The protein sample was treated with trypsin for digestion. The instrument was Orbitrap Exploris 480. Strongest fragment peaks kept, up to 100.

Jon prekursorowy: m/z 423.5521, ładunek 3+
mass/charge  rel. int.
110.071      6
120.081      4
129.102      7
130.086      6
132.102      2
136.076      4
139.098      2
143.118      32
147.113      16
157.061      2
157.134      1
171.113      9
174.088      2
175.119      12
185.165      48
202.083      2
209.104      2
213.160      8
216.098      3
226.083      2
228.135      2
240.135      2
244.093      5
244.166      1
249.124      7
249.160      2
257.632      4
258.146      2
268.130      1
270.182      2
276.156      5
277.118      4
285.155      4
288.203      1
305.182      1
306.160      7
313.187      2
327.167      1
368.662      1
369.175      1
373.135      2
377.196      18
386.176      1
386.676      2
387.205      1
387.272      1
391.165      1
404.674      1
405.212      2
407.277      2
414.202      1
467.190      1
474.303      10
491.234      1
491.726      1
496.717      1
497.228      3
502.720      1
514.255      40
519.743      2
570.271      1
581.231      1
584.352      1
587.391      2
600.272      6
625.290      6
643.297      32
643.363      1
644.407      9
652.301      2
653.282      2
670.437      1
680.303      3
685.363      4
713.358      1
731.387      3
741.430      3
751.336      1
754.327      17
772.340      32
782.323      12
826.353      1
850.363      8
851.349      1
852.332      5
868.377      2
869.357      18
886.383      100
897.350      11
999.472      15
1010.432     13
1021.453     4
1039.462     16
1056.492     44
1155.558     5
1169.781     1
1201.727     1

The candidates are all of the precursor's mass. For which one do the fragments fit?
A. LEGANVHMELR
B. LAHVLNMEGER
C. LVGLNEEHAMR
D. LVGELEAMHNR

Answer: C

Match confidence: confident
Fragment assignments:
110.071 Imm-H
143.118 GL-CO internal
171.113 GL internal
175.119 y1
185.165 a2
209.104 HA internal
213.160 b2
216.098 NE-CO internal
226.083 NE-H2O internal
228.135 LN internal
244.093 NE internal
257.632 y4^2
270.182 b3
285.155 GLN internal
306.160 y2
373.135 NEE internal
377.196 y3
386.676 y6^2
467.190 EEHA internal
491.234 y8-H2O^2
491.726 y8-NH3^2
497.228 y4-NH3
514.255 y4
519.743 y9-H2O^2
625.290 y5-H2O
643.297 y5
754.327 y6-H2O
772.340 y6
868.377 y7-H2O
869.357 y7-NH3
886.383 y7
999.472 y8
1039.462 y9-NH3
1056.492 y9
1155.558 y10